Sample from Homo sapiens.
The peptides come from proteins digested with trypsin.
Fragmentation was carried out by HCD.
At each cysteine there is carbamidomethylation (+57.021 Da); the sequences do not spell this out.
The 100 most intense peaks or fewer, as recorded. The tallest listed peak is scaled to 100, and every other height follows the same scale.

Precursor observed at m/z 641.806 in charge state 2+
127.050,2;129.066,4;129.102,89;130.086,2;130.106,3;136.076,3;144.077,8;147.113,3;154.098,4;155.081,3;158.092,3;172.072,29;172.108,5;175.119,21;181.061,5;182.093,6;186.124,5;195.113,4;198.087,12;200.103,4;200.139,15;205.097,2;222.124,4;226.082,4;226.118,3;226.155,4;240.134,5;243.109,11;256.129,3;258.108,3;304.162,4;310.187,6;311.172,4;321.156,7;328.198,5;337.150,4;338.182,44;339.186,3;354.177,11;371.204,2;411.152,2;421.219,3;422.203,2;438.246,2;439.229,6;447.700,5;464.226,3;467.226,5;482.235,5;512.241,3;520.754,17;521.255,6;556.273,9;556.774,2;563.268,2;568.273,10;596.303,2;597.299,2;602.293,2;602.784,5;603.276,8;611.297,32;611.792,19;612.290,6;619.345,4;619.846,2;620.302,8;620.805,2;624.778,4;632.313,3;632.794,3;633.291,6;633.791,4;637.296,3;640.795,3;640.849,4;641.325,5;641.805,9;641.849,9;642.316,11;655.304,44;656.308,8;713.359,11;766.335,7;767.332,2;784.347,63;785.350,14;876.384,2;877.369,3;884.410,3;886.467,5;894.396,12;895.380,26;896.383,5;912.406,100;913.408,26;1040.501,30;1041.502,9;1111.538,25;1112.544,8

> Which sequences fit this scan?
  (carb)-QAKQESTEYR (0.99)

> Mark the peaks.
y1 = 175.12, y2 = 338.18, y3 = 467.23, y4 = 568.27, y5 = 655.30, y6 = 784.35, y7 = 912.41, y8 = 1040.50, y8++ = 520.75, y9 = 1111.54, y9++ = 556.27, b1 = 172.07, b2 = 243.11, b3 = 371.20, y1-NH3 = 158.09, y2-NH3 = 321.16, y5-H2O = 637.30, y6-H2O = 766.34, y7-H2O = 894.40, y7-NH3 = 895.38, y7-H2O++ = 447.70, y8-NH3++ = 512.24, b2-NH3 = 226.08, b3-NH3 = 354.18, b4-NH3 = 482.24, a1 = 144.08, precursor-H2O++ = 632.79, precursor-NH3++ = 633.29, precursor++ = 641.81, int(AK) = 200.14, int(QE) = 258.11, int(AKQ) = 328.20, imm Y = 136.08, y2 isotope = 339.19, y8++ isotope = 521.26, y9++ isotope = 556.77, precursor-NH3++ isotope = 633.79, y5 isotope = 656.31, y6-H2O isotope = 767.33, y6 isotope = 785.35, y7-NH3 isotope = 896.38, y7 isotope = 913.41, y8 isotope = 1041.50, y9 isotope = 1112.54

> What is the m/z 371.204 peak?
Identity of m/z 371.204: b3 - the first 3 residues (QAK), charge 1+.

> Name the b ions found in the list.
b1, b2 and b3.

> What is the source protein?
Vimentin (VIM, P08670), residues 311 to 320.